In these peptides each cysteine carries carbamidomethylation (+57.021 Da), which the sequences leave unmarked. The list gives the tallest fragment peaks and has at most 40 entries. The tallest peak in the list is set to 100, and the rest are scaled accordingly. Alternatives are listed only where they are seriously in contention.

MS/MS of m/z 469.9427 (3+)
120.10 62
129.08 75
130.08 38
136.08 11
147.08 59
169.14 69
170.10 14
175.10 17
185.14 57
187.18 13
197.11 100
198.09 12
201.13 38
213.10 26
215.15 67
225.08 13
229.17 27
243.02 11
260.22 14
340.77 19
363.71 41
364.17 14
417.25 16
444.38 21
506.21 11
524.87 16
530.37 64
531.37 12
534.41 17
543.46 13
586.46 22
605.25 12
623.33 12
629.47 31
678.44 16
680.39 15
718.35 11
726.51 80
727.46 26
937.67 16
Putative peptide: ELVESGIHVLAIK
Posterior probability: 99%
Molecular formula: C64H110N16O19
Calculated monoisotopic mass: 1406.8133 Da
Explained intensity: 32%
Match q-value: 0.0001
Explained peaks:
y1-H2O: 129.08
y1: 147.08
a2: 215.15
b2-H2O: 225.08
y2: 260.22
y6(2+): 340.77
y4: 444.38
y10-H2O(2+): 524.87
b10-H2O(2+) or a5: 530.37
y5: 543.46
y6: 680.39
y9: 937.67

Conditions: Taxon: Prymnesium parvum. Sample details: strain: 12B1; material: lyophilized cell pellet; extract: tryptic peptides (urea/SDS lysate). Proteolytic enzyme: trypsin. Recorded with HCD fragmentation (instrument: Orbitrap Fusion). Fragment tolerance: 0.5 m/z.